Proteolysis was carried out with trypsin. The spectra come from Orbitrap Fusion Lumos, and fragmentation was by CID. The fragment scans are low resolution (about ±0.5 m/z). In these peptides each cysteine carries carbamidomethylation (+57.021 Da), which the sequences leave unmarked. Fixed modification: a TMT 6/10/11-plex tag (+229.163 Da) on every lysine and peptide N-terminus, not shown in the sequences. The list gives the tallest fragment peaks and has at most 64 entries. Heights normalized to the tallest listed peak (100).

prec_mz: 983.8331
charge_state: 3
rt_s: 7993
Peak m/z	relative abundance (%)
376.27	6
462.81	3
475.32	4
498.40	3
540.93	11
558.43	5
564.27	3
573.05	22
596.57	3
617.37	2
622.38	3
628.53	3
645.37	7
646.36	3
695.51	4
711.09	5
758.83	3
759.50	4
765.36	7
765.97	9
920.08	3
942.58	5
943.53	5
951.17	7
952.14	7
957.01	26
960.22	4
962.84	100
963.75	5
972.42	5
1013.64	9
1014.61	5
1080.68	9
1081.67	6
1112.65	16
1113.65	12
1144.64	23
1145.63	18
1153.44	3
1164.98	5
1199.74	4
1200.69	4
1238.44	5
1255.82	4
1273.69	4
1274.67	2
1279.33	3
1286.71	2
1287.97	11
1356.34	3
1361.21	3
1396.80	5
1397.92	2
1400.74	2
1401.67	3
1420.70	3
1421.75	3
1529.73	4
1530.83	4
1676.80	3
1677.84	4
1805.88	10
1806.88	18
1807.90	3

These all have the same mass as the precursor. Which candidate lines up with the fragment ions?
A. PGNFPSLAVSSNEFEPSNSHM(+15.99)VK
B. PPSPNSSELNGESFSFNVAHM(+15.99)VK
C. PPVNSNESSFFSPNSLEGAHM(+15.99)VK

A
Matched b and y ions: 25 for A, 8 for B and 8 for C.

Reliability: 99%
Fragment annotation: 376.27 [y1]; 475.32 [y2]; 498.40 [b3]; 573.05 [y8²⁺]; 617.37 [a4]; 622.38 [y3]; 645.37 [b4]; 646.36 [b4 13C]; 759.50 [y4]; 765.36 [b13²⁺]; 942.58 [b7]; 952.14 [b16²⁺]; 1013.64 [b8]; 1014.61 [b8 13C]; 1112.65 [b9]; 1113.65 [b9 13C]; 1144.64 [y8]; 1145.63 [y8 13C]; 1199.74 [b10]; 1200.69 [b10 13C]; 1273.69 [y9]; 1286.71 [b11]; 1287.97 [b22²⁺]; 1400.74 [b12]; 1420.70 [y10]; 1529.73 [b13]; 1530.83 [b13 13C]; 1676.80 [b14]; 1805.88 [b15]